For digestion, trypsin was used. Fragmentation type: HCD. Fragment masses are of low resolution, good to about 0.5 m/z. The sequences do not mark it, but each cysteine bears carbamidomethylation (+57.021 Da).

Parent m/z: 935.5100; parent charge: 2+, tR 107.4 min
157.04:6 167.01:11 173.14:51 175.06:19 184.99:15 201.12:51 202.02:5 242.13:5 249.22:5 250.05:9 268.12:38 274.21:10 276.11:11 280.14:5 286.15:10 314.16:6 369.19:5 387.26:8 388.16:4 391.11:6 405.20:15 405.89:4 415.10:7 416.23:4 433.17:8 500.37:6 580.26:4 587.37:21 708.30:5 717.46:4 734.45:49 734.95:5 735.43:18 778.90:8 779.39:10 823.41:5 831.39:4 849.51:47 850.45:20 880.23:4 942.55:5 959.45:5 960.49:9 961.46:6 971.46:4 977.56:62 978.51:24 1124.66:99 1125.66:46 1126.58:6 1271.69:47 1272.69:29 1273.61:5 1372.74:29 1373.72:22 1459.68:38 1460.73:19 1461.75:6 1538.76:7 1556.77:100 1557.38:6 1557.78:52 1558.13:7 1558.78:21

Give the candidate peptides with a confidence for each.
SLLPSTFFQDFSLLVR
Conf.: 99%

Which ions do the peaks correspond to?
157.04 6 y(1)-H2O
167.01 11 ?
173.14 51 a(2)
175.06 19 y(1)
184.99 15 ?
201.12 51 b(2)
202.02 5 ?
242.13 5 ?
249.22 5 ?
250.05 9 ?
268.12 38 ?
274.21 10 y(2)
276.11 11 ?
280.14 5 ?
286.15 10 a(3)
314.16 6 b(3)
369.19 5 y(3)-H2O
387.26 8 y(3)
388.16 4 ?
391.11 6 ?
405.20 15 ?
405.89 4 ?
415.10 7 ?
416.23 4 ?
433.17 8 ?
500.37 6 y(4)
580.26 4 ?
587.37 21 y(5)
708.30 5 ?
717.46 4 y(6)-NH3
734.45 49 y(6)
734.95 5 ?
735.43 18 ?
778.90 8 ?
779.39 10 y(13) 2+
823.41 5 ?
831.39 4 y(7)-H2O
849.51 47 y(7)
850.45 20 y(7) isotope
880.23 4 ?
942.55 5 ?
959.45 5 y(8)-H2O
960.49 9 y(8)-NH3
961.46 6 y(8)-NH3 isotope
971.46 4 ?
977.56 62 y(8)
978.51 24 y(8) isotope
1124.66 99 y(9)
1125.66 46 y(9) isotope
1126.58 6 ?
1271.69 47 y(10)
1272.69 29 y(10) isotope
1273.61 5 ?
1372.74 29 y(11)
1373.72 22 y(11) isotope
1459.68 38 y(12)
1460.73 19 y(12) isotope
1461.75 6 ?
1538.76 7 y(13)-H2O
1556.77 100 y(13)
1557.38 6 ?
1557.78 52 ?
1558.13 7 ?
1558.78 21 ?

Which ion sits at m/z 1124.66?
m/z 1124.66, ion y(9), the last 9 residues (FQDFSLLVR), charge 1+.